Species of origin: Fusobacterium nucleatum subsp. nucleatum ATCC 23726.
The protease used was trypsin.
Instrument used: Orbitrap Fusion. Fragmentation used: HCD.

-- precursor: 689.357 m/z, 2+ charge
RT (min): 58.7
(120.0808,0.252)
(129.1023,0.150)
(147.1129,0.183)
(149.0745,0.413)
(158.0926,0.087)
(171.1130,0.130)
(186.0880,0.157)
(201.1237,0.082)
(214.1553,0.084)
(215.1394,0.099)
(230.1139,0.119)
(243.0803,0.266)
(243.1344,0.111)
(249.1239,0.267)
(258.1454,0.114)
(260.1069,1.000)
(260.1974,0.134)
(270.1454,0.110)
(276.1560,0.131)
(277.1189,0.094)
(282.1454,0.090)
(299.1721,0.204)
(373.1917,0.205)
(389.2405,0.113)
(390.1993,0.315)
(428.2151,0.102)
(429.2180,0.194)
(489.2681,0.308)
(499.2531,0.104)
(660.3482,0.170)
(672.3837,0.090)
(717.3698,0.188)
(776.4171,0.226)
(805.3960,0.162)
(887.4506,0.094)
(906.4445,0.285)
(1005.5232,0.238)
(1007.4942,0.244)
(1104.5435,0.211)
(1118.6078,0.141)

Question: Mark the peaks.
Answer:
- y_1-18, 129.1023
- y_1, 147.1129
- int. SI, 201.1237
- int. IT, 215.1394
- int. TQ, 230.1139
- b_2-17, 243.0803
- y_2-18, 258.1454
- b_2, 260.1069
- y_2, 276.1560
- b_3, 373.1917
- y_3, 390.1993
- y_4, 489.2681
- y_7, 776.4171
- y_8-17, 887.4506
- y_9, 1005.5232
- y_10, 1118.6078

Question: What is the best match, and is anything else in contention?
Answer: MQITQSSIVNEK (near certain, 99%)

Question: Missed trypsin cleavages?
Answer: It has none.

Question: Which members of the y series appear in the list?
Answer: y1, y2, y3, y4, y7, y9 and y10.

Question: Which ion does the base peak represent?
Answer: Identity of m/z 260.1069: b_2 - the first 2 residues (MQ), charge 1+.